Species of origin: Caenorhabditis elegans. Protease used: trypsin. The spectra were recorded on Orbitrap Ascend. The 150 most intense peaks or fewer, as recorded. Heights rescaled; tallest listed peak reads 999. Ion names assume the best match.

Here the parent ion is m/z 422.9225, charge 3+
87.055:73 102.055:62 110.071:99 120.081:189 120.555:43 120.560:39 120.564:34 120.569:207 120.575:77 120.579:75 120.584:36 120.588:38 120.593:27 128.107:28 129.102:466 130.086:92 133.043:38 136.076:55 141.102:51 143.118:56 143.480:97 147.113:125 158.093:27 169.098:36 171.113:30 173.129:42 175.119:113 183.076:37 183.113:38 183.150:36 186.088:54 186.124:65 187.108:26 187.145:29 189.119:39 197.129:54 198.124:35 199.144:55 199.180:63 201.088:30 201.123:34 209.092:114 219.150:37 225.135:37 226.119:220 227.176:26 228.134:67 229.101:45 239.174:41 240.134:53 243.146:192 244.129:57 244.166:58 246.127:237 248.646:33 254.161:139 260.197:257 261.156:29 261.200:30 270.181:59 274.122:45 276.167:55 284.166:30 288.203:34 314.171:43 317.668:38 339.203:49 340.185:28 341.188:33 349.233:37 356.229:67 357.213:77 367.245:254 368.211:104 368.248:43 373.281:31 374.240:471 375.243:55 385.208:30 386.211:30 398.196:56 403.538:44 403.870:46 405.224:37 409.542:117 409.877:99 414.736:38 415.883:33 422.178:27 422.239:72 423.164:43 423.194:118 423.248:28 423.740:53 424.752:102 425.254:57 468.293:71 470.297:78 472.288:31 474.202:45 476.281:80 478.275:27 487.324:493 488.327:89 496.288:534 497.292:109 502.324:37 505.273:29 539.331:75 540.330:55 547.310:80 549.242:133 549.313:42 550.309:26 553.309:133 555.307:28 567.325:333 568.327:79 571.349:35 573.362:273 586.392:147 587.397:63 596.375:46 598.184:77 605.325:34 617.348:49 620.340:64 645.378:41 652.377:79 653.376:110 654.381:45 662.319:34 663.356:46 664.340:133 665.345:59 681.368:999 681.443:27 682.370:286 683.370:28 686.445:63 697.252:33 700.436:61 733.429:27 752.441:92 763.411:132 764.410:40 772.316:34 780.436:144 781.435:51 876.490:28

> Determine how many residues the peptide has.
It contains 11 residues.

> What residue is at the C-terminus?
Leucine or isoleucine (L/I)

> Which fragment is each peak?
y_2: 260.20
y_3: 374.24
y_4: 487.32
y_4^2: 244.17
y_5: 586.39
y_6: 700.44
b_2: 254.16
b_3: 367.25
b_4: 496.29
b_4^2: 248.65
b_5: 567.33
b_5^2: 284.17
b_6: 681.37
b_6^2: 341.19
b_7: 780.44
y_3-H2O: 356.23
y_3-NH3: 357.21
y_4-NH3: 470.30
b_3-H2O: 349.23
b_3-H2O^2: 175.12
b_4-H2O: 478.28
b_4-NH3^2: 240.13
b_5-H2O: 549.31
b_6-H2O: 663.36
b_6-NH3: 664.34
b_7-NH3: 763.41
b_8-NH3: 876.49
a_4: 468.29
a_5: 539.33
a_6: 653.38
a_7: 752.44
int AN-CO: 158.09
int EA-H2O: 183.08
int AN: 186.09
int EA: 201.09
int IN: 228.13
int NK: 243.15
int IEA: 314.17
int PIE: 340.19
immonium N: 87.06
immonium E: 102.06
y_2 isotope: 261.20
b_3 isotope: 368.25
y_3 isotope: 375.24
y_4 isotope: 488.33
b_4 isotope: 497.29
a_5 isotope: 540.33
b_5 isotope: 568.33
y_5 isotope: 587.40
a_6 isotope: 654.38
b_6-NH3 isotope: 665.35
b_6 isotope: 682.37
b_6 2nd isotope: 683.37
b_7-NH3 isotope: 764.41
b_7 isotope: 781.44

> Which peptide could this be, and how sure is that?
RPIEANVINKL
Certainty: 0.99

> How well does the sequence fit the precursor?
m/z calculated: 422.9225. Resulting error: +0.1 ppm.

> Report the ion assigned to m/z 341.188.
The signal at m/z 341.188 corresponds to b_6^2, namely the first 6 residues (RPIEAN), charge 2+.

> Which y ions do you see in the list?
y2, y3, y4, y5 and y6.

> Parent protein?
Condensin complex subunit 1 (dpy-28, Q9U2M1), residues 827 to 837.